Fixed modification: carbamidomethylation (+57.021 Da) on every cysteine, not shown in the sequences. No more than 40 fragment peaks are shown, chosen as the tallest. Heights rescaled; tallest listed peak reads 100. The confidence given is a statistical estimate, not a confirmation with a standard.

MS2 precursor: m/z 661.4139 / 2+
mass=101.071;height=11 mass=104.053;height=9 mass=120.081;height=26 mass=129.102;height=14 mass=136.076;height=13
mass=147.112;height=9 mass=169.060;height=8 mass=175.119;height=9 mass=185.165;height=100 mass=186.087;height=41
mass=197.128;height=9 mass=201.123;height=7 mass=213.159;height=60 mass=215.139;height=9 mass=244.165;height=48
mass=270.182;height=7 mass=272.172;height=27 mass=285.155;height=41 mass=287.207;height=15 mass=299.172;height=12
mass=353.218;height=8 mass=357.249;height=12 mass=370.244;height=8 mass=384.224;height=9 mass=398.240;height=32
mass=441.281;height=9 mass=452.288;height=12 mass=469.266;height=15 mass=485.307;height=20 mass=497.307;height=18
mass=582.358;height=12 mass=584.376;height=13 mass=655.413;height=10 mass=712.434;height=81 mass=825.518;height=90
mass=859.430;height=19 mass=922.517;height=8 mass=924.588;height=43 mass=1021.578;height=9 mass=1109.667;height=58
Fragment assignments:
y1: 147.112
y2: 244.165
y3: 357.249
y5: 485.307
y6: 584.376
y7: 655.413
y8: 712.434
y9: 825.518
y10: 924.588
y12: 1109.667
b2: 213.159
b3: 270.182
b4: 398.240
b5: 497.307
y1-H2O: 129.102
a2: 185.165
a4: 370.244
int. GQ: 186.087
int. VGQ: 285.155
int. AVGA: 299.172
int. VGQV: 384.224
imm Q: 101.071
Peptide matches:
1. LVGQVLGAVGALPK [0.99]
Mods: none; Theoretical neutral mass: 1320.8129 Da; Share of listed intensity explained: 76%; Observed mass: 1320.813 Da

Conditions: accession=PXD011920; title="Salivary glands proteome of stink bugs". Sample conditions: material: salivary glands (mature females); extract: soluble protein, trypsin digest. Digestion protease: trypsin. Instrument for these spectra: Q Exactive Plus.